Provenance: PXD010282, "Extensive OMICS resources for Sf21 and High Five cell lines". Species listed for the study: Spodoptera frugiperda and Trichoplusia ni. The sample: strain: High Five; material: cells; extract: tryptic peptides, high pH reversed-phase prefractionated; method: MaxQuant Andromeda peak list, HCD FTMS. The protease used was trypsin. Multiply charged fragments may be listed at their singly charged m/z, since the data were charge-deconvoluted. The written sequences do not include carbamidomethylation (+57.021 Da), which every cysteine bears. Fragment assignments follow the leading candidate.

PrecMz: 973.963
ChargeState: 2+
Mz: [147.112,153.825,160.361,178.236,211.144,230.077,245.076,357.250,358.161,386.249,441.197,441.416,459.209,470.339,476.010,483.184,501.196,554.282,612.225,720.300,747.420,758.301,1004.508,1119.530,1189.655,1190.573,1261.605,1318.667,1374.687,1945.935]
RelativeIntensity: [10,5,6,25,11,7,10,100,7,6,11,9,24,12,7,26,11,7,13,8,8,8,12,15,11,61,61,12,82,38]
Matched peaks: 147.112 y(1) | 357.250 y(3) | 470.339 y(4) | 1189.655 y(11) | 1318.667 y(12) | 501.196 b(5) | 758.301 b(7) | 483.184 b(5)-H2O | 612.225 b(6)-NH3
Suggested sequence: EADNAQESSTTDDIIPLK
Posterior probability: 0.90
Other possibilities: n/a
Modifications: none | Molecular formula: C80H131N21O35 | From protein: Uncharacterized protein LOC113494808 (LOC113494808, A0A7E5VL87) | Protein positions: 450-467 | Order not shown by the fragments: E1-A5, S8-I14, P16-L17